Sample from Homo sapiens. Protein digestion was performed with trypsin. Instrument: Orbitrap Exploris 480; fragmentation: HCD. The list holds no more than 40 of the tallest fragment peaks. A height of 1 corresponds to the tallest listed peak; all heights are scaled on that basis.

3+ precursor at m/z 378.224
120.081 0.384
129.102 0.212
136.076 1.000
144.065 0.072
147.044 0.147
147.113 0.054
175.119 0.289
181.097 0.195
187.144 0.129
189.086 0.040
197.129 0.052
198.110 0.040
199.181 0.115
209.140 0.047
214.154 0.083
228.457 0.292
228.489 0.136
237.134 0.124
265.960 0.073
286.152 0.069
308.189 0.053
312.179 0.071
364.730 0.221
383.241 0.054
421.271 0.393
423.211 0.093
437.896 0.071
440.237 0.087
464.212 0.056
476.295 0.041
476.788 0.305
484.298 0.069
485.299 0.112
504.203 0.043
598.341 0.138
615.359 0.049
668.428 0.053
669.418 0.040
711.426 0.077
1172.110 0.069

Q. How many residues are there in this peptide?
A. Peptide length = 9 residues.

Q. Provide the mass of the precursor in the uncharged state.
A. Using (m/z − 1.00728) × 3, the mass is 1131.650 Da.

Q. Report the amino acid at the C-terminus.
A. R, that is, arginine.

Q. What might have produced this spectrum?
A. YQIINGLRR
Estimated confidence: confident

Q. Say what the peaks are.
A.
Imm-Y 136.076
y1 175.119
y5²⁺ 308.189
y6²⁺ 364.730
y7²⁺ 421.271
y8-NH3²⁺ 476.788
y4-NH3 484.298
y8²⁺ 485.299
y5-NH3 598.341
y5 615.359
y6-NH3 711.426

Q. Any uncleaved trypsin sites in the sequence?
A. The enzyme failed to cut after R8, giving a count of 1.

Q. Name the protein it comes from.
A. Sphingomyelin phosphodiesterase 4 (SMPD4, Q9NXE4), residues 713 to 721.

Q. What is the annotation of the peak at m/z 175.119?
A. At m/z 175.119: y1, corresponding to the last residue (R), charge 1+.

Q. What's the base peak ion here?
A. The ion Imm-Y gives the peak at m/z 136.076; it corresponds to the immonium ion of tyrosine.